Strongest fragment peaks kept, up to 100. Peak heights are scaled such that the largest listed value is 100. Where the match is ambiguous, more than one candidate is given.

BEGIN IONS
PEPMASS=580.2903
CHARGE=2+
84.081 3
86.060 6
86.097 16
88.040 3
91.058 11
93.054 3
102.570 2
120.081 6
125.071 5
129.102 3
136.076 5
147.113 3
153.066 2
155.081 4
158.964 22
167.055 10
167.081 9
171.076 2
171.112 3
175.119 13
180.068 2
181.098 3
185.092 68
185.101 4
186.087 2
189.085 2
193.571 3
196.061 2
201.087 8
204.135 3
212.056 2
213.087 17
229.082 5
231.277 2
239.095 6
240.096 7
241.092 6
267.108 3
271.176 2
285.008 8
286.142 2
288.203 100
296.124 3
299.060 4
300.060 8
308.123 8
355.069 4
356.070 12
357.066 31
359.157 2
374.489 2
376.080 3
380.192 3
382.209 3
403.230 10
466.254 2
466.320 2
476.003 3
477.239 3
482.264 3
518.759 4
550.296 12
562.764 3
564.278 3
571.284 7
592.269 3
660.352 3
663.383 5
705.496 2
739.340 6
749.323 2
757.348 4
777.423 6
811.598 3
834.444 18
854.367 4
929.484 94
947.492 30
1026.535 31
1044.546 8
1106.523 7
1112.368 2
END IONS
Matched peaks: 175.119 [y1], 288.203 [y2], 403.230 [y3], 550.296 [y4], 663.383 [y5], 777.423 [y6], 834.444 [y7], 947.492 [y8], 1044.546 [y9], 213.087 [b2], 757.348 [b7], 271.176 [y2-NH3], 929.484 [y8-H2O], 1026.535 [y9-H2O], 308.123 [b3-H2O], 592.269 [b6-H2O], 739.340 [b7-H2O], 854.367 [b8-H2O], 88.040 [a1], 185.092 [a2], 571.284 [prec-H2O^2+], 171.076 [internal-P(+15.99)G], 86.097 [immonium L/I], 120.081 [immonium F]
Best match: DPP(+15.99)GNIFDIR 75%
Precursor neutral mass: 1158.566 Da

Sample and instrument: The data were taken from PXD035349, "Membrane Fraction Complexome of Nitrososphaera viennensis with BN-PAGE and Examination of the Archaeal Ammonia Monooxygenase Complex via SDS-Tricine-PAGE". Source species: Nitrososphaera viennensis EN76. Sample conditions: strain: EN76; material: membrane fraction; medium: freshwater medium with ammonium chloride and pyruvate; setting: continuous bioreactor culture; extract: n-dodecyl-beta-D-maltoside solubilised membrane proteins, gel bands. Proteins were proteolysed with trypsin. Source instrument: Q Exactive HF. Where isotope peaks gave a fragment's charge, it was converted to its singly charged m/z.